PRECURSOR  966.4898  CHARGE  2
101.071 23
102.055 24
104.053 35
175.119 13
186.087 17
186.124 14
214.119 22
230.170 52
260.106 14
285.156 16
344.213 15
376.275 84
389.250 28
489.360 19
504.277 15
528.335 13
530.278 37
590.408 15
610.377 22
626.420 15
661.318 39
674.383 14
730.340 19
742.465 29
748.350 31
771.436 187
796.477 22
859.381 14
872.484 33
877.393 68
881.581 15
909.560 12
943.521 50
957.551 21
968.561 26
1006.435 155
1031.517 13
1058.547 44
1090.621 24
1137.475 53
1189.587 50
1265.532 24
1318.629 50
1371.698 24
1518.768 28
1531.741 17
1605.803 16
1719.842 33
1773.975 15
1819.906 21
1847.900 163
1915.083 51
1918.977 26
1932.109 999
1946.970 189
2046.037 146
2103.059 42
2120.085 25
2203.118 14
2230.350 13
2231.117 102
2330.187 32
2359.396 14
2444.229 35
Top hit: (tmt)-IDGVEDM(ox)LLELLPDD
Certainty: 60%
Not ruled out: n/a
Peak assignments:
- 1189.587: y10
- 1318.629: y11
- 102.055: Imm-E
- 104.053: Imm-M
- 230.170: intact tag

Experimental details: Source organism: Homo sapiens. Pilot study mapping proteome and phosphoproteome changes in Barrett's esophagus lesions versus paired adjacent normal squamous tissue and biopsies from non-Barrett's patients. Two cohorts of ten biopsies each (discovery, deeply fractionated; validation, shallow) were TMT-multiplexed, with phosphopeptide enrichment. Recorded for this sample: material: esophageal biopsy; multiplexed: Barrett's esophagus, paired adjacent normal and non-Barrett's control biopsies. Cleavage enzyme: trypsin. MS instrument: Q Exactive HF-X. The software merged each recognised isotope cluster into one peak at charge 1.